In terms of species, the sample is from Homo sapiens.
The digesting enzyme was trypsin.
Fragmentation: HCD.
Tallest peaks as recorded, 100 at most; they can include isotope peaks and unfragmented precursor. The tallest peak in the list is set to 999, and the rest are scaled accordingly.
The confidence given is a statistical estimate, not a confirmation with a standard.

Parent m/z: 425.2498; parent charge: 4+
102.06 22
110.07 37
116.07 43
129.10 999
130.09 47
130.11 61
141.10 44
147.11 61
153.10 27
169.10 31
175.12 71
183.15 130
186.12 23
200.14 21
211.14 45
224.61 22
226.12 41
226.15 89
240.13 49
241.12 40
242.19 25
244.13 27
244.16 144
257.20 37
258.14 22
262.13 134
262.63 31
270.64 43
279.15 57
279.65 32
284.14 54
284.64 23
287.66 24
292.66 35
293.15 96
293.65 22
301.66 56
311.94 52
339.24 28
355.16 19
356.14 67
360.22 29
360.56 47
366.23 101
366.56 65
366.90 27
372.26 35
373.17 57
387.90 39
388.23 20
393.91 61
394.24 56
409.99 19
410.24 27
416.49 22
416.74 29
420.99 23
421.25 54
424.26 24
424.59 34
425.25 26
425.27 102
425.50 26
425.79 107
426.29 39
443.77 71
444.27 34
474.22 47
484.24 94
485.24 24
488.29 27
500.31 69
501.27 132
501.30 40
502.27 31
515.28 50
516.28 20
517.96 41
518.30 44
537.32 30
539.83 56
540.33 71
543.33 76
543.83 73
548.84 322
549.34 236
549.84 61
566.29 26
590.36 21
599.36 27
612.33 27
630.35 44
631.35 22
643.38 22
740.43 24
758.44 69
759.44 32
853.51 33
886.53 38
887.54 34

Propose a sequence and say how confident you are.
* KEDKTPIKKEEKPK (prob. 99%)

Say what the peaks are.
147.11 is y1 | 244.16 is y2 | 372.26 is y3 | 501.30 is y4 | 630.35 is y5 | 758.44 is y6 | 886.53 is y7 | 443.77 is y7 2+ | 500.31 is y8 2+ | 548.84 is y9 2+ | 366.23 is y9 3+ | 599.36 is y10 2+ | 258.14 is b2 | 373.17 is b3 | 501.27 is b4 | 301.66 is b5 2+ | 517.96 is b13 3+ | 129.10 is y1-H2O | 130.09 is y1-NH3 | 226.15 is y2-H2O | 612.33 is y5-H2O | 740.43 is y6-H2O | 539.83 is y9-H2O 2+ | 590.36 is y10-H2O 2+ | 240.13 is b2-H2O | 241.12 is b2-NH3 | 355.16 is b3-H2O | 356.14 is b3-NH3 | 484.24 is b4-NH3 | 292.66 is b5-H2O 2+ | 293.15 is b5-NH3 2+ | 420.99 is parent-NH3 4+ | 425.25 is parent 4+ | 183.15 is int(PI-CO) | 211.14 is int(PI) | 242.19 is int(IK) | 244.13 is int(DK) | 257.20 is int(KK) | 339.24 is int(PIK) | 474.22 is int(EDKT) | 515.28 is int(KKEE) | 102.06 is E immonium | 130.11 is y1-H2O M+1 | 293.65 is b5-NH3 2+ M+1 | 366.56 is y9 3+ M+1 | 366.90 is y9 3+ M+2 | 425.50 is parent 4+ M+1 | 444.27 is y7 2+ M+1 | 485.24 is b4-NH3 M+1 | 502.27 is b4 M+1 | 516.28 is int(KKEE) M+1 | 518.30 is b13 3+ M+1 | 540.33 is y9-H2O 2+ M+1 | 549.34 is y9 2+ M+1 | 549.84 is y9 2+ M+2 | 631.35 is y5 M+1 | 759.44 is y6 M+1 | 887.54 is y7 M+1

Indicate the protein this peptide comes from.
Microtubule-associated protein 1B (MAP1B, P46821), residues 663 to 676.

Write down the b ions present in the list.
b2, b3, b4, b5 and b13.

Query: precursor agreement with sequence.
Using the theoretical m/z of 425.2504, one obtains an error of -1.3 ppm.